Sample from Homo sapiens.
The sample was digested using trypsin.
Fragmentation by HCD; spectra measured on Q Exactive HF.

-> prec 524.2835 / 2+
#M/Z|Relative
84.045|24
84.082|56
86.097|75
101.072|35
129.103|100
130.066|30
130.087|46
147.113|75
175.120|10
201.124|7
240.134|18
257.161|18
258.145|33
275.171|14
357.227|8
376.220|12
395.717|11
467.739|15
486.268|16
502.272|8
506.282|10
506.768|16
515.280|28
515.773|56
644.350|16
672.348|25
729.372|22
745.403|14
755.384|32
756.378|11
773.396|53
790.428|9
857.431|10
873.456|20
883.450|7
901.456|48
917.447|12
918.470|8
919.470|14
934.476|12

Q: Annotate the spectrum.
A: 147.11 y1 +K, 275.17 y2 +Q, 376.22 y3 +T, 934.48 y7, 467.74 y7++, 201.12 b2 +IS, 357.23 b3 +R, 486.27 b4 +E, 672.35 b5 +W, 773.40 b6 +T, 901.46 b7 +Q, 129.10 y1-H2O, 130.09 y1-NH3, 257.16 y2-H2O, 258.15 y2-NH3, 917.45 y7-NH3, 755.38 b6-H2O, 883.45 b7-H2O, 644.35 a5, 745.40 a6, 873.46 a7, 515.28 precursor-H2O++, 515.77 precursor-NH3++, 84.05 imm E-H2O, 84.08 imm K-NH3, 86.10 imm L/I, 101.07 imm Q

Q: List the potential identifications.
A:
#1 ISREWTQK	99%

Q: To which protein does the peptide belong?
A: Ubiquitin-conjugating enzyme E2 D3 (UBE2D3, P61077), residues 137 to 144.

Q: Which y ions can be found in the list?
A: y1, y2, y3 and y7.

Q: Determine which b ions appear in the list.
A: b2, b3, b4, b5, b6 and b7.

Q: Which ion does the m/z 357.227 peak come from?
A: The ion b3 accounts for m/z 357.227: the first 3 residues (ISR), charge 1+.